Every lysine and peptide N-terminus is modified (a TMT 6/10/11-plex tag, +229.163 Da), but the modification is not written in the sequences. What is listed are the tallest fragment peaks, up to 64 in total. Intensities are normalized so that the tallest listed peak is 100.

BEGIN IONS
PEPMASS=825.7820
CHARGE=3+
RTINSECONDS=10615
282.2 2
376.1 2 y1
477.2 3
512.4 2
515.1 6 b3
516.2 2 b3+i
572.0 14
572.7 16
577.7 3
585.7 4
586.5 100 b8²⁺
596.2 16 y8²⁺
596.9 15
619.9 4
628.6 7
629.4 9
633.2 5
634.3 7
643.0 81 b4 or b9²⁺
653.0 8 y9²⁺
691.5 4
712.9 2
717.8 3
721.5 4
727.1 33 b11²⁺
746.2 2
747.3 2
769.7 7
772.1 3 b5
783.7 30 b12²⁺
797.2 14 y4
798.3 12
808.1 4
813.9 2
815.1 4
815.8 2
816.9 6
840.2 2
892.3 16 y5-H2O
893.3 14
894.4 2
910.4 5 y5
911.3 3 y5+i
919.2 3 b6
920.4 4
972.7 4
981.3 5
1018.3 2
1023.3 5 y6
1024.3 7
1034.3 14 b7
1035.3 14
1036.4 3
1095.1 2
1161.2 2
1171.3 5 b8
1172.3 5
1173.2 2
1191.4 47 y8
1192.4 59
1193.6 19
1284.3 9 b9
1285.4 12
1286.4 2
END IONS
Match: IGDQEFDHLPALLE(-h2o)FYK (0.85)
Monoisotopic mass: 2474.3251 Da; Precursor error: -0.4 ppm; Bond coverage: 10 of 16; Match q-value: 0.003; Residues the ladder does not order: I1-D3, Q4-E5, P10-A11, E14-Y16

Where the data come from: The biological material was derived from Homo sapiens. Protease: trypsin. Fragmentation by CID; spectra measured on Orbitrap Fusion Lumos. Fragment masses are of low resolution, good to about 0.5 m/z.